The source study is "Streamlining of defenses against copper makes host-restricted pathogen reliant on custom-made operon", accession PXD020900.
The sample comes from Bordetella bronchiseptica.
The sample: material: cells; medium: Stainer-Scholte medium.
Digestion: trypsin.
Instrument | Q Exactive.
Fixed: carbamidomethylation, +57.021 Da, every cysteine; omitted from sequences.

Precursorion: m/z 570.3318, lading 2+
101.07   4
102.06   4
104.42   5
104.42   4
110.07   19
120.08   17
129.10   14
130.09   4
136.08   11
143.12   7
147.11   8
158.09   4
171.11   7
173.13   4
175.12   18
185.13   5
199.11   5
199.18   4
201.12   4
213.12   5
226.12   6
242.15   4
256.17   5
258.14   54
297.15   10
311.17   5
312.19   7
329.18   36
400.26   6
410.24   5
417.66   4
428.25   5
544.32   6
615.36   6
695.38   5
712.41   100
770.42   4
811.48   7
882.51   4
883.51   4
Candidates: {"SGLAVPAGALQR": "99%"}
Modified residues: none | Calculated mass: 1138.6459 Da | Mass error: +2.8 ppm | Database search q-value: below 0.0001 | Taxon: Bordetella bronchiseptica
Explained peaks: 175.12 y1; 544.32 y5; 615.36 y6; 712.41 y7; 811.48 y8; 882.51 y9; 258.14 b3; 329.18 b4; 428.25 b5; 158.09 y1-17; 695.38 y7-17; 311.17 b4-18; 410.24 b5-18; 400.26 a5; 143.12 internal GL-28; 171.11 internal GL; 185.13 internal LA; 226.12 internal PAG; 242.15 internal LQ; 297.15 internal PAGA; 101.07 imm Q; 883.51 y9 M+1